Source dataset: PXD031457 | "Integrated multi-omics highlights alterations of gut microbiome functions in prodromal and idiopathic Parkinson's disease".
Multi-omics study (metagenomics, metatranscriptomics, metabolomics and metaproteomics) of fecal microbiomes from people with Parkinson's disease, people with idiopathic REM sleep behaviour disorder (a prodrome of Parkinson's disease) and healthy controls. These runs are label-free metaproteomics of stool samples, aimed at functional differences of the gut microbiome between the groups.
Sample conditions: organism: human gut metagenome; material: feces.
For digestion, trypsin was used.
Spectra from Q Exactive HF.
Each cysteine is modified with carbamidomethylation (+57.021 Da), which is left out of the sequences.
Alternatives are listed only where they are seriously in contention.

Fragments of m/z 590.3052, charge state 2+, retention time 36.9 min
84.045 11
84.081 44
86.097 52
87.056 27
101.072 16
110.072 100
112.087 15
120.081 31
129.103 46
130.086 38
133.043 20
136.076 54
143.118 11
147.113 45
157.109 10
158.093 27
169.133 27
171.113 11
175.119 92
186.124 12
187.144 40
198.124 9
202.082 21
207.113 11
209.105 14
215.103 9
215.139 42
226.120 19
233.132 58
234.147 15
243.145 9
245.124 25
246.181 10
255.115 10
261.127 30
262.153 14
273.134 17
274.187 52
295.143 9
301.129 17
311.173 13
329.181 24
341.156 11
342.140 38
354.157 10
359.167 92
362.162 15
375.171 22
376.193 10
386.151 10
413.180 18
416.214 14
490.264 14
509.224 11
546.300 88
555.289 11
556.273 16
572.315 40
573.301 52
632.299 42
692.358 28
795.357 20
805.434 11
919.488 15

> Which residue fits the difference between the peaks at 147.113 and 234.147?
For a gap of 87.034, the match is serine (S), with residue mass 87.032.

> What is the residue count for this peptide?
It contains 11 residues.

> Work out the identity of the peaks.
147.113  y1 +K
234.147  y2 +S
490.264  y5 +GAQ
692.358  y7 +TT
805.434  y8 +I
919.488  y9 +N
261.127  b2 +M(ox)L
375.171  b3 +N
129.103  y1-H2O
130.086  y1-NH3
416.214  y4-NH3
573.301  y6-H2O
311.173  b3-CH4SO
233.132  a2
329.181  NIT internal
84.045  imm Q-NH3
84.081  imm K-NH3
86.097  imm L/I
87.056  imm N
101.072  imm Q

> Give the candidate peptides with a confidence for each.
M(ox)LNITTGAQSK
ID confidence: near certain

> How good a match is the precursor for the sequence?
A theoretical m/z of 590.3055 puts the error at -0.6 ppm.

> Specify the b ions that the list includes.
b2 and b3.

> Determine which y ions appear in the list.
y1, y2, y5, y7, y8 and y9.